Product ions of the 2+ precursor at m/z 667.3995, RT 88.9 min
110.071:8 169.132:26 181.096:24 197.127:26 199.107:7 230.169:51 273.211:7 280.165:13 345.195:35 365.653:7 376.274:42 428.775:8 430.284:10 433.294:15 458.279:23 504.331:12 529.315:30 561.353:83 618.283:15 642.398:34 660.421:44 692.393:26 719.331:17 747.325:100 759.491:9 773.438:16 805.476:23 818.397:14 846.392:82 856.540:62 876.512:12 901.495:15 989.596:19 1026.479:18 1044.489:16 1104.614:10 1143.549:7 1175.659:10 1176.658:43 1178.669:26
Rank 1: [TMT6plex]-DLALMQGK[TMT6plex] - 99%
Chemical formula: C53[13C]8H106N12[15N]2O16S | Precursor mass error: +0.3 ppm | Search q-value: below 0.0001 | Source protein: Aminomethyltransferase (AMT, A0ABI7ZV58) | Species: Felis catus
Explained peaks: y1 = 376.274, y2 = 433.294, y3 = 561.353, y4 = 692.393, y5 = 805.476, y6 = 876.512, y7 = 989.596, b1 = 345.195, b2 = 458.279, b3 = 529.315, b4 = 642.398, b5 = 773.438, b6 = 901.495, a2 = 430.284, whole tag = 230.169

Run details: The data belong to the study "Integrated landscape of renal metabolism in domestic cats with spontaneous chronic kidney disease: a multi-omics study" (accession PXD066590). Taxon: Felis catus. Conditions of this sample: material: kidney cortex. Proteolysis: trypsin. The instrument used was Orbitrap Fusion Lumos.